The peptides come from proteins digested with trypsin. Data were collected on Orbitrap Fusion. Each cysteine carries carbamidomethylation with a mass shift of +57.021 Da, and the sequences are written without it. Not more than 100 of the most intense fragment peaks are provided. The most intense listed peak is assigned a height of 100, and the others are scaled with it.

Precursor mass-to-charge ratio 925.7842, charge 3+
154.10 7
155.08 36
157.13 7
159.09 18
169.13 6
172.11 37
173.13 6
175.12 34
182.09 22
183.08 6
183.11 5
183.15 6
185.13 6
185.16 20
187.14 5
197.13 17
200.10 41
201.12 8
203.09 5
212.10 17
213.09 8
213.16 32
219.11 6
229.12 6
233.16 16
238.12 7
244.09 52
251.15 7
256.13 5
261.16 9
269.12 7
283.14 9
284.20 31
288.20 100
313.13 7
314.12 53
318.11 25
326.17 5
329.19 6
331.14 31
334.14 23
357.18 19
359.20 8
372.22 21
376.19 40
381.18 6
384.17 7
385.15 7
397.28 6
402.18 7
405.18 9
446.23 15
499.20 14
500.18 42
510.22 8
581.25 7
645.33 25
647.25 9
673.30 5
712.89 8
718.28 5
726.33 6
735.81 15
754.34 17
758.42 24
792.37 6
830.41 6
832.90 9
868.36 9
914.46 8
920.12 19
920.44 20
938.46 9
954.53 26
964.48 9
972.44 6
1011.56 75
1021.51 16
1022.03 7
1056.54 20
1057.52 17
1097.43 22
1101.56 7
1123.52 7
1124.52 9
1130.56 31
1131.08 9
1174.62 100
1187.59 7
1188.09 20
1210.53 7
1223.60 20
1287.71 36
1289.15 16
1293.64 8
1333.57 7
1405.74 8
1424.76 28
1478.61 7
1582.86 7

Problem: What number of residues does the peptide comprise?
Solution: The peptide is 26 residues long.

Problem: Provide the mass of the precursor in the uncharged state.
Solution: Computed: 2774.331 Da. Method: (m/z − 1.00728) × 3.

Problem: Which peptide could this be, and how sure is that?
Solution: QAMADFALTEDSAHLYGPVLGNADLR [99%]

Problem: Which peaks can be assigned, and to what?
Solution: 175.12 -> y1 | 288.20 -> y2 | 645.33 -> y6 | 758.42 -> y7 | 954.53 -> y9 | 1011.56 -> y10 | 1174.62 -> y11 | 1287.71 -> y12 | 1424.76 -> y13 | 712.89 -> y13^2 | 964.48 -> y18^2 | 1056.54 -> y20^2 | 1187.59 -> y22^2 | 200.10 -> b2 | 331.14 -> b3 | 402.18 -> b4 | 182.09 -> b2-H2O | 183.08 -> b2-NH3 | 313.13 -> b3-H2O | 314.12 -> b3-NH3 | 384.17 -> b4-H2O | 385.15 -> b4-NH3 | 499.20 -> b5-H2O | 500.18 -> b5-NH3 | 647.25 -> b6-NH3 | 1333.57 -> b13-H2O | 735.81 -> b14-H2O^2 | 172.11 -> a2 | 920.12 -> p-NH3^3 | 155.08 -> int. GP | 157.13 -> int. AL-CO | 169.13 -> int. PV-CO | 185.13 -> int. AL | 185.16 -> int. VL-CO | 197.13 -> int. PV | 201.12 -> int. DL-CO | 203.09 -> int. AM | 213.16 -> int. VL | 219.11 -> int. FA | 229.12 -> int. DL | 251.15 -> int. HL | 318.11 -> int. MAD | 334.14 -> int. ADF | 405.18 -> int. ADFA | 1188.09 -> y22^2 iso1

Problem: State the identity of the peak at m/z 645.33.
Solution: You are looking at y6 at m/z 645.33, which corresponds to the last 6 residues (GNADLR), charge 1+.

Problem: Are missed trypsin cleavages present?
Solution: None present.

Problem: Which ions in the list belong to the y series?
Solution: y1, y2, y6, y7, y9, y10, y11, y12, y13, y18, y20 and y22.

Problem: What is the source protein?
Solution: aspartate transaminase (SPO2144, Q5LRI4, Ruegeria pomeroyi), residues 50 to 75.